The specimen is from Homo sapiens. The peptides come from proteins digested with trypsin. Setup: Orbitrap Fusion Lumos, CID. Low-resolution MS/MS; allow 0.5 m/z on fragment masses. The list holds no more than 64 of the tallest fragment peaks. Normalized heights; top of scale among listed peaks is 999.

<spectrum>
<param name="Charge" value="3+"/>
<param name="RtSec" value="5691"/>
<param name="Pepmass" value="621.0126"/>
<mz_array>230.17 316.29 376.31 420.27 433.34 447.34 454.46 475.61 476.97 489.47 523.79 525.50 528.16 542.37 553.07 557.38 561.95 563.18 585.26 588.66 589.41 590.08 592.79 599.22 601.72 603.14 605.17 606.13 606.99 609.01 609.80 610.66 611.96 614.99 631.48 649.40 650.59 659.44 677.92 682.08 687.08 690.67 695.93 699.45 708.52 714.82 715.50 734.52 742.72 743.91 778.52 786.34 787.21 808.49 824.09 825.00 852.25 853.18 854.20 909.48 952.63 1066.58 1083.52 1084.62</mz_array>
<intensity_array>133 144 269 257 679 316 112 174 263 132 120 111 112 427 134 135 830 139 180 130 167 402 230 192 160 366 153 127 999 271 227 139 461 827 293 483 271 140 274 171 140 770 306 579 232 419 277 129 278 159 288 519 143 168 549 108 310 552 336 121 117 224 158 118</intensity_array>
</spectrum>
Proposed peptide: (+229.16)-RPLNELMESEGK(+229.16)
ID confidence: 99%
PTMs: a TMT 6/10/11-plex tag on the N-terminus and a TMT 6/10/11-plex tag on K12
Chemical formula: C74[13C]8H139N19[15N]2O25S
Precursor mass error: -1.1 ppm
Share of listed intensity explained: 32%
Cleavages seen: 6 of 11
Taxon: Homo sapiens
Neutral mass: 1860.016 Da
Annotation: 376.31 (y1); 420.27 (b5²⁺); 433.34 (y2); 476.97 (b6²⁺); 542.37 (b7²⁺); 606.99 (b8²⁺); 614.99 (precursor-H2O³⁺); 631.48 (y4-H2O); 649.40 (y4); 714.82 (b10²⁺); 734.52 (b11-H2O²⁺); 778.52 (y5); 909.48 (y6); 952.63 (b6); 1083.52 (b7); 1084.62 (b7 isotope)